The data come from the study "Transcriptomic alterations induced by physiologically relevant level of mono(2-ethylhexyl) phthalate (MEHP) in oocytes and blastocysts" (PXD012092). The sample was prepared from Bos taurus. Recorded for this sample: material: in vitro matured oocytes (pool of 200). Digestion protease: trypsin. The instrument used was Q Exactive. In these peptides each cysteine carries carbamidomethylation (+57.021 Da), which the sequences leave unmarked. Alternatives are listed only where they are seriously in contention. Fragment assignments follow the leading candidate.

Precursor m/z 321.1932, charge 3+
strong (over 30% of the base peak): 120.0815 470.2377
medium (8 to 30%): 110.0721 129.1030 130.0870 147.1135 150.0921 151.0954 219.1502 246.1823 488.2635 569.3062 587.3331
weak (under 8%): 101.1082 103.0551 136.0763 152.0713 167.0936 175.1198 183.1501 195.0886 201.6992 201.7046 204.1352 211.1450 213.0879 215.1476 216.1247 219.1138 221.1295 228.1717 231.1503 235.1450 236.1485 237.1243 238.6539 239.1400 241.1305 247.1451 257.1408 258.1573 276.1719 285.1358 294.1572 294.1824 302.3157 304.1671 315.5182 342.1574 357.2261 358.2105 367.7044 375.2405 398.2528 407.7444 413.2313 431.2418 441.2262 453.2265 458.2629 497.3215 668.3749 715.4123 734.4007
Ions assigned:
147.1135,y1
294.1824,y2
431.2418,y3
216.1247,y3(2+)
488.2635,y4
587.3331,y5
734.4007,y6
367.7044,y6(2+)
228.1717,b2
375.2405,b3
129.1030,y1-H2O
130.0870,y1-NH3
276.1719,y2-H2O
413.2313,y3-H2O
211.1450,b2-NH3
357.2261,b3-H2O
358.2105,b3-NH3
101.1082,a1
315.5182,precursor-NH3(3+)
167.0936,internal-GH-CO
195.0886,internal-GH
219.1502,internal-VF-CO
247.1451,internal-VF
257.1408,internal-HF-CO
285.1358,internal-HF
294.1572,internal-VGH
304.1671,internal-FVG
342.1574,internal-GHF
441.2262,internal-FVGH
110.0721,imm. H
120.0815,imm. F
Proposed peptide: KVFVGHFK (99%)
Mods: none
Molecular formula: C48H72N12O9
Monoisotopic mass: 960.5545 Da
Error: +3.4 ppm
Bond coverage: 6 of 7
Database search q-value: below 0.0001
Protein: Polyadenylate-binding protein (PABPC1L, E1BNB4)
Position in protein: 167-174
Taxon: Bos taurus
Measured neutral mass: 960.558 Da
Residues the ladder does not order: K1-V2